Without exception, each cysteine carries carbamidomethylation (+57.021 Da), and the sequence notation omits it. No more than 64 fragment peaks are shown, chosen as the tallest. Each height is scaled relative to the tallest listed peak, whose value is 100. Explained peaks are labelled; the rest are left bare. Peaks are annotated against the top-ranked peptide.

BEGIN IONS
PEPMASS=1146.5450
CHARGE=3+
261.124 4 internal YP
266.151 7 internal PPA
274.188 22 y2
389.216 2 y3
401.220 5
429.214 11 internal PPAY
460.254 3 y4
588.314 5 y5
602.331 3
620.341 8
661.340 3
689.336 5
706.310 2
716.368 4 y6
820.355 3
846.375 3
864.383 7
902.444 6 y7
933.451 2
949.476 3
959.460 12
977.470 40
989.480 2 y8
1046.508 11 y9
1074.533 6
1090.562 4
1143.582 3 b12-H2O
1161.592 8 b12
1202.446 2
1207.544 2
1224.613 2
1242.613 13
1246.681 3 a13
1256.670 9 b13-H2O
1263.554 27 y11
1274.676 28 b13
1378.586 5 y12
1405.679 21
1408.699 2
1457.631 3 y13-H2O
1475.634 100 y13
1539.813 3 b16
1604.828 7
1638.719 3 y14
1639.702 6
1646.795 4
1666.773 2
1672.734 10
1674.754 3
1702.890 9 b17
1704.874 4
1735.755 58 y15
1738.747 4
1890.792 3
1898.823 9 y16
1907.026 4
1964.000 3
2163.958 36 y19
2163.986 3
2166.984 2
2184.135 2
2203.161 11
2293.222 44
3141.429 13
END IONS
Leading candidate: LAIPGPTSEHGTIPPAYPYPDGCGSWQQADVR, confident, 99%
Calculated mass: 3436.6146 Da; Precursor error: -0.4 ppm

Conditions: Sample source (organism): Streptomyces rimosus subsp. rimosus. Sample details: material: cells. Protease for the digest: trypsin. Source instrument: Q Exactive HF. Peaks come from MaxQuant's processed lists, in which most multiply charged fragments are given as 1+.